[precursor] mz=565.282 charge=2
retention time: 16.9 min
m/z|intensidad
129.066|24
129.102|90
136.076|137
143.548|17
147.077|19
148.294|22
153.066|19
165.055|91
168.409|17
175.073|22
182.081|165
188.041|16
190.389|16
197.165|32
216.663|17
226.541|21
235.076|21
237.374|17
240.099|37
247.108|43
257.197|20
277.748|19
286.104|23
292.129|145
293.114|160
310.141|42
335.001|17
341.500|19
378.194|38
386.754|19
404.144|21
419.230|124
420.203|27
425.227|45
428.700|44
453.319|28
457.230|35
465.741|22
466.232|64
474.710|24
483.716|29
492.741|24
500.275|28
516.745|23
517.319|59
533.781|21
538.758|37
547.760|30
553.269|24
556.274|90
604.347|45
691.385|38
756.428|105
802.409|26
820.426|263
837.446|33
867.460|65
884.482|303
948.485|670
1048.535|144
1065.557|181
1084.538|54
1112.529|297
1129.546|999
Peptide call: KKLM[+15.9949]SSEQY
Reliability: firm, 99%
Alternatives: none close
PTMs: oxidation on M4
Chemical formula: C48H80N12O17S
Calculated mass: 1128.5485 Da
Protein match: BAR/IMD domain-containing adapter protein 2-like 2 (BAIAP2L2, Q6UXY1)
Residues: 489-497
Neutral mass: 1128.549 Da
Assignments:
ion	m/z
y(1)	182.08
y(2)	310.14
b(2)	257.20
b(4)	517.32
b(5)	604.35
b(6)	691.39
b(7)	820.43
b(8)	948.49
y(2)-H2O	292.13
y(2)-NH3	293.11
b(4)-CH4SO	453.32
b(7)-CH4SO	756.43
b(7)-H2O	802.41
b(8)-CH4SO	884.48
b(8)-H2O^2+	465.74
b(8)-NH3^2+	466.23
prec-H2O^2+	556.27
Imm-Y	136.08

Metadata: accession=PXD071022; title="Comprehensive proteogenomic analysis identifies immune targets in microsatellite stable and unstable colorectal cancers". Sample source (organism): Homo sapiens. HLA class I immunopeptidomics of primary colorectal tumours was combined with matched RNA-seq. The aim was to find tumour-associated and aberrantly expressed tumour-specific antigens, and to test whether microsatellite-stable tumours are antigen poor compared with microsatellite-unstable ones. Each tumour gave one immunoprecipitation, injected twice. Conditions of this sample: material: primary tumor tissue (colon); clinical group: colorectal adenocarcinoma; extract: HLA class I peptides (W6/32 immunoprecipitation). The peptides were not produced by a protease digestion step. The instrument was Orbitrap Ascend.